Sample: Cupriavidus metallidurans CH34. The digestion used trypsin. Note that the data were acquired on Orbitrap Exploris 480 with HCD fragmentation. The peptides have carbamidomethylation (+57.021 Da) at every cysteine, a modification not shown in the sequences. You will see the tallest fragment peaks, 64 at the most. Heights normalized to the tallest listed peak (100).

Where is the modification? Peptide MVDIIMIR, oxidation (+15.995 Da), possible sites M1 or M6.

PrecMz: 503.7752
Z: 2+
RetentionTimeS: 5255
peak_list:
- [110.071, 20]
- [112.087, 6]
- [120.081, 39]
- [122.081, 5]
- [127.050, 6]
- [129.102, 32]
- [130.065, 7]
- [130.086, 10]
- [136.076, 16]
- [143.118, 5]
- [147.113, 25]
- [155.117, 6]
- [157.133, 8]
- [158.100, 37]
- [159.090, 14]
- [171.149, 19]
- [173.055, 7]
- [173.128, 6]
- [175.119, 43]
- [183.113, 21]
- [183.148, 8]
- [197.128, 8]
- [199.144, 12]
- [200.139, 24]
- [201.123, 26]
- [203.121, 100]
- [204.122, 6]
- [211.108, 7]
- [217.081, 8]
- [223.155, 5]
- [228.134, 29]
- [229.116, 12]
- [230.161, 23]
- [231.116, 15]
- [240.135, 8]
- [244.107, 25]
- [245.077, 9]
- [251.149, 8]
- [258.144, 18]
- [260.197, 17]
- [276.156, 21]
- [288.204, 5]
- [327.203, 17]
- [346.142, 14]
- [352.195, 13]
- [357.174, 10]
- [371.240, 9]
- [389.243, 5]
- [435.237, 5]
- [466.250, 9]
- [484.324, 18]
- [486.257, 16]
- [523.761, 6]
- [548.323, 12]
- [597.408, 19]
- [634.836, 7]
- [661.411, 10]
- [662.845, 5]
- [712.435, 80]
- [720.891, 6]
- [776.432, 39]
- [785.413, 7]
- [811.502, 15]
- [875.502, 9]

Placement on M6 fits b2 at 231.116, b3 at 346.142 and y6 at 776.432; placement on M1 does not. M6 is the site: MVDIIM[+15.9949]IR.

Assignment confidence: 0.99
Assigned peaks: immonium R-NH3 = 112.087, y1 = 175.119, a2 = 203.121, a2 13C = 204.122, b2 = 231.116, y2 = 288.204, b3 = 346.142, y3-CH4SO = 371.240, y3 = 435.237, y4-CH4SO = 484.324, y4 = 548.323, y5-CH4SO = 597.408, y5 = 661.411, y6-CH4SO = 712.435, y6 = 776.432, y7-CH4SO = 811.502, y7 = 875.502